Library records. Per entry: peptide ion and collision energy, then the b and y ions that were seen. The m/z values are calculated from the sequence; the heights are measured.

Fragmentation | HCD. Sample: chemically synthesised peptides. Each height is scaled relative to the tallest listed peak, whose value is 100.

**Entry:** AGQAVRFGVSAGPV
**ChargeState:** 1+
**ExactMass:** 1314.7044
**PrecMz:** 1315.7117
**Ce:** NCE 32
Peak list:
* MZ 215.139 INT 42 (y2)
* MZ 257.124 INT 61 (b3)
* MZ 328.162 INT 100 (b4)
* MZ 427.230 INT 53 (b5)
* MZ 430.230 INT 15 (y5)
* MZ 583.331 INT 89 (b6)
* MZ 730.399 INT 19 (b7)
* MZ 733.388 INT 22 (y8)
* MZ 889.489 INT 16 (y9)
* MZ 973.521 INT 34 (b10)
* MZ 1044.558 INT 25 (b11)
* MZ 1101.580 INT 42 (b12)
END

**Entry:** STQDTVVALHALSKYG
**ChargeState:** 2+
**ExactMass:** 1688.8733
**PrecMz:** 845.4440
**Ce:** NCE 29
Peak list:
* MZ 189.087 INT 22 (b2)
* MZ 239.103 INT 28 (y2)
* MZ 367.198 INT 33 (y3)
* MZ 432.173 INT 33 (b4)
* MZ 454.230 INT 39 (y4)
* MZ 533.220 INT 50 (b5)
* MZ 567.314 INT 11 (y5)
* MZ 632.289 INT 33 (b6)
* MZ 638.351 INT 28 (y6)
* MZ 731.357 INT 11 (b7)
* MZ 751.404 INT 22 (y14++)
* MZ 775.410 INT 50 (y7)
* MZ 802.394 INT 17 (b8)
* MZ 807.928 INT 33 (b15++)
* MZ 888.494 INT 28 (y8)
* MZ 959.531 INT 89 (y9)
* MZ 1052.537 INT 11 (b10)
* MZ 1058.599 INT 100 (y10)
* MZ 1123.574 INT 22 (b11)
* MZ 1157.668 INT 44 (y11)
* MZ 1236.658 INT 44 (b12)
* MZ 1258.715 INT 28 (y12)
* MZ 1323.690 INT 17 (b13)
* MZ 1373.742 INT 33 (y13)
END

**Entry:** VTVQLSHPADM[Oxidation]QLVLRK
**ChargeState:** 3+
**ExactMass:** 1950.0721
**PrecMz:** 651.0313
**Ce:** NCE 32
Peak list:
* MZ 147.113 INT 10 (y1)
* MZ 201.123 INT 86 (b2)
* MZ 300.192 INT 1 (b3)
* MZ 303.214 INT 7 (y2)
* MZ 416.298 INT 16 (y3)
* MZ 428.250 INT 10 (b4)
* MZ 515.366 INT 23 (y4)
* MZ 524.775 INT 1 (b10++)
* MZ 545.308 INT 13 (y9++)
* MZ 593.834 INT 59 (y10++)
* MZ 598.292 INT 1 (b11++)
* MZ 628.450 INT 19 (y5)
* MZ 662.364 INT 31 (y11++)
* MZ 705.880 INT 54 (y12++)
* MZ 756.509 INT 7 (y6)
* MZ 762.422 INT 99 (y13++)
* MZ 765.425 INT 3 (b7)
* MZ 826.451 INT 84 (y14++)
* MZ 875.985 INT 100 (y15++)
* MZ 903.544 INT 13 (y7)
* MZ 926.509 INT 53 (y16++)
* MZ 1018.571 INT 6 (y8)
* MZ 1048.542 INT 3 (b10)
* MZ 1089.609 INT 3 (y9)
* MZ 1186.661 INT 61 (y10)
* MZ 1323.720 INT 1 (y11)
END

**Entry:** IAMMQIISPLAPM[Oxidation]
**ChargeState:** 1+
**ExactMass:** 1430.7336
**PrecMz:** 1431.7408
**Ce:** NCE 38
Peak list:
* MZ 166.053 INT 15 (y1)
* MZ 185.128 INT 18 (b2)
* MZ 263.106 INT 100 (y2)
* MZ 316.169 INT 29 (b3)
* MZ 334.143 INT 14 (y3)
* MZ 447.209 INT 9 (b4)
* MZ 544.280 INT 3 (y5)
* MZ 575.268 INT 19 (b5)
* MZ 688.352 INT 6 (b6)
END